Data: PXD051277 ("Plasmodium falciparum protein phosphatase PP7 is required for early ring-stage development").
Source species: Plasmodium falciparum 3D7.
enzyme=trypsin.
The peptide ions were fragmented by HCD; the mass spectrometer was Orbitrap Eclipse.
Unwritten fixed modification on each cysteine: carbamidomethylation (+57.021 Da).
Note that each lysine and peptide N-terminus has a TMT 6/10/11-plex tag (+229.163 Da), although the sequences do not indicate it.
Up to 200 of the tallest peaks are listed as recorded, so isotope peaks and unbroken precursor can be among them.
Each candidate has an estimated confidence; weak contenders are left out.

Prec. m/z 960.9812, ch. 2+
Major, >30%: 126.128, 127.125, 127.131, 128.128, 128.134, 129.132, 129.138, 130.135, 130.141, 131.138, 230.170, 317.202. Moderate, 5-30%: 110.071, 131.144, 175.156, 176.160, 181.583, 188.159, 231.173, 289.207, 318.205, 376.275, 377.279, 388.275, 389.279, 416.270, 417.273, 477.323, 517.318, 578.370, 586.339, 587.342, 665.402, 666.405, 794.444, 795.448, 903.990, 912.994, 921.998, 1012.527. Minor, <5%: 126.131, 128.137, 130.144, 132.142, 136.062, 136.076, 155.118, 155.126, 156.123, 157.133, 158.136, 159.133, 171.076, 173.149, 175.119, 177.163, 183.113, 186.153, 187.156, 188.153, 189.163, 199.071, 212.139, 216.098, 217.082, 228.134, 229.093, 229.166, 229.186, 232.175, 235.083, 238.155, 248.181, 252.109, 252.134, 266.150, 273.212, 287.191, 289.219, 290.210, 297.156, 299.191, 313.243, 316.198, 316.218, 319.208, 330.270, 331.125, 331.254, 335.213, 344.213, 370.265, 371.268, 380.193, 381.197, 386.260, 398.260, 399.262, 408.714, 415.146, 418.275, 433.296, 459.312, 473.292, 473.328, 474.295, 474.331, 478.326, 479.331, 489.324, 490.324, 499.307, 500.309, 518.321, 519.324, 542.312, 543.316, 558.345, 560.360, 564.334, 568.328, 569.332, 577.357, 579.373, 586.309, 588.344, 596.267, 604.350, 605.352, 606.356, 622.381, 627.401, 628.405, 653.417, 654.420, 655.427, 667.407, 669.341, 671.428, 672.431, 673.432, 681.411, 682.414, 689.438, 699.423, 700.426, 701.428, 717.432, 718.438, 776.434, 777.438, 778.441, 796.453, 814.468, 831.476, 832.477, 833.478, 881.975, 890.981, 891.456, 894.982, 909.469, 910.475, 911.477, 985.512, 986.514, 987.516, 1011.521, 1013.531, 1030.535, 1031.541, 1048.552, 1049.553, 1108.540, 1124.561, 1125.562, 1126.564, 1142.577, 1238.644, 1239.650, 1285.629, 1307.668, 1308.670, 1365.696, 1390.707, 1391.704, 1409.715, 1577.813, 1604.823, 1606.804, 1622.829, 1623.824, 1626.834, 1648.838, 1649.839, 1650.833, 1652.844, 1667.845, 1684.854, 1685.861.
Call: SVTSINT[Phospho]DESTTK
Confidence: secure, 98%
Molecular formula: C71[13C]8H136N17[15N]2O33P | Mass error: -0.8 ppm | Matched intensity: 77% | Backbone bonds with an ion: 12 of 12 | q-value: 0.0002 | Neutral mass: 1919.948 Da
Peak assignments:
230.170: cleaved tag
130.135: tag reporter
128.134: tag reporter
129.138: tag reporter
129.132: tag reporter
131.138: tag reporter
130.141: tag reporter
127.131: tag reporter
317.202: b1
128.128: tag reporter
127.125: tag reporter
126.128: tag reporter
376.275: y1
416.270: b2
388.275: a2
231.173: cleaved tag+i
289.207: a1
586.339: b4-H2O
318.205: b1+i
477.323: y2
587.342: b4-H2O+i
517.318: b3
377.279: y1+i
665.402: y4
417.273: b2+i
389.279: a2+i
578.370: y3
666.405: y4+i
794.444: y5
131.144: tag reporter
478.326: y2+i
518.321: b3+i
132.142: tag reporter+i
604.350: b4
290.210: a1+i
398.260: b2-H2O
579.373: y3+i
588.344: b4-H2O+2i
499.307: b3-H2O
667.407: y4+2i
910.475: y6+i
909.469: y6
911.477: y6+2i
418.275: b2+2i
717.432: b5
489.324: a3
776.434: y5-H2O
699.423: b5-H2O
500.309: b3-H2O+i
319.208: b1+2i
689.438: a5
718.438: b5+i
831.476: b6
128.137: tag reporter
832.477: b6+i
399.262: b2-H2O+i
519.324: b3+2i
891.456: y6-H2O
560.360: y3-H2O
130.144: tag reporter
459.312: y2-H2O
479.331: y2+2i
232.175: cleaved tag+2i
126.131: tag reporter
833.478: b6+2i